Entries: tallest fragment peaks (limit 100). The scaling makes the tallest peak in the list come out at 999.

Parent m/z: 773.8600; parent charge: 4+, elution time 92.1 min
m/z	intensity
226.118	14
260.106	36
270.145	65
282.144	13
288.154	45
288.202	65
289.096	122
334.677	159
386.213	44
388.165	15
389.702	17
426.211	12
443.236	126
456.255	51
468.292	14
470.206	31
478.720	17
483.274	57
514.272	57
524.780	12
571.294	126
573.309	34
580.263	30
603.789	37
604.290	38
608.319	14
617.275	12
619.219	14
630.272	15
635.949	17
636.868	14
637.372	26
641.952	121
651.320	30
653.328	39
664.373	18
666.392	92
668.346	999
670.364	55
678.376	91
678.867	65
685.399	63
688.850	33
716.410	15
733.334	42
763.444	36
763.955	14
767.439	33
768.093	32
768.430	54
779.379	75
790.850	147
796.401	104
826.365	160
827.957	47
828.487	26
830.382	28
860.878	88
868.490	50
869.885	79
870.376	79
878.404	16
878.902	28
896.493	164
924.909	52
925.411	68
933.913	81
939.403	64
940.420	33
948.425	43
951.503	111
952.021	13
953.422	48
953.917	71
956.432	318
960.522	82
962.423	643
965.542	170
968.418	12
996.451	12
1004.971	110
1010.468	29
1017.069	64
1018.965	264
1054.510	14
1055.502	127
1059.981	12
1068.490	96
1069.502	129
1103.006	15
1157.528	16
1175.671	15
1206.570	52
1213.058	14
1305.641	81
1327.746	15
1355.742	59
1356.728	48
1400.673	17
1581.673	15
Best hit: RLGEPC(cam)DQLHVC(cam)DASQGLVC(cam)QPGAGPGGR with an M+1 precursor
Conf.: 0.90
Elemental formula: C125H203N43O43S3; Calculated monoisotopic mass: 3090.4182 Da; Intensity explained: 67%; Cleavages seen: 19 of 28; Protein match: CCN family member 5 (CCN5, O76076); Residues: 59-87; Precursor neutral mass: 3091.411 Da (M+1 peak)
Marked peaks:
internal QP 226.118
internal VC(cam) 260.106
internal C(cam)Q 289.096
y8++ 334.677
y4 386.213
internal VC(cam)Q 388.165
y5-NH3 426.211
y5 443.236
b4 456.255
b8-NH3++ 470.206
b8++ 478.720
y6 514.272
y7 571.294
b15+++ 580.263
b10++ 603.789
b10++ isotope 604.290
b17+++ 641.952
y8-NH3 651.320
b11++ 653.328
y8 668.346
b12++ 733.334
y9-NH3 779.379
b13++ 790.850
y9 796.401
b14++ 826.365
b15-H2O++ 860.878
b15++ 869.885
b16-H2O++ 924.909
b16-NH3++ 925.411
b16++ 933.913
b8-NH3 939.403
b17-H2O++ 953.422
b17-NH3++ 953.917
b8 956.432
b17++ 962.423
b18++ 1018.965
y11 1055.502
b19-NH3++ 1059.981
b19++ 1068.490
b9 1069.502
b10 1206.570
b11 1305.641

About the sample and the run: The biological material was derived from Homo sapiens. Sample details: material: saphenous vein tissue; clinical group: normal saphenous vein; extract: 4 M guanidine hydrochloride extract. For digestion, trypsin was used. Fragmentation by HCD.